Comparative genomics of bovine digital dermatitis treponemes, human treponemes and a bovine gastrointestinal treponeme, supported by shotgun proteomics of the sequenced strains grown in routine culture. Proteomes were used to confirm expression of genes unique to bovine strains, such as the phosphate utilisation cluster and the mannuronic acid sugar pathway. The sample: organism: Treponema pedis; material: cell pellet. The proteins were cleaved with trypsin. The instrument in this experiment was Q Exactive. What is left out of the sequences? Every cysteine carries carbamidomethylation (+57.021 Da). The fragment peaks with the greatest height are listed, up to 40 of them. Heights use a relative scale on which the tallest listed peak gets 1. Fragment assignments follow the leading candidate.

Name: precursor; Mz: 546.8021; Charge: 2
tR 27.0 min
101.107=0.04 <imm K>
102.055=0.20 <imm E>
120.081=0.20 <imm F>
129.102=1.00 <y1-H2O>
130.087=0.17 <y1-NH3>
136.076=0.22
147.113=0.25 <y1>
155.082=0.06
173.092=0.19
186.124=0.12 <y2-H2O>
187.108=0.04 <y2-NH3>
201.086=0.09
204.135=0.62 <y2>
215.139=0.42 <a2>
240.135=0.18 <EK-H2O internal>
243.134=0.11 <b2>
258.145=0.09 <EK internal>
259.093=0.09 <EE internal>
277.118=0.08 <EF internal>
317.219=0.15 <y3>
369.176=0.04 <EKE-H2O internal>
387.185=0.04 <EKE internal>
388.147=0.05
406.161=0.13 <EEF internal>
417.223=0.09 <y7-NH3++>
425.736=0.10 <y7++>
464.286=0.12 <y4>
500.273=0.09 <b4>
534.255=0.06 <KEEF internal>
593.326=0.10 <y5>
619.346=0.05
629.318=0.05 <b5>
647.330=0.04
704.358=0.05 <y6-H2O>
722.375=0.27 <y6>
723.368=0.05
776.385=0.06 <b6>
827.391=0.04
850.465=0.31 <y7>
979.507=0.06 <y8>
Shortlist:
1. LEKEEFIGK [0.99]
Calculated mass: 1091.5863 Da | Bonds covered: 8 of 8 | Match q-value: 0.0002 | Neutral mass: 1091.590 Da | Residues the ladder does not order: none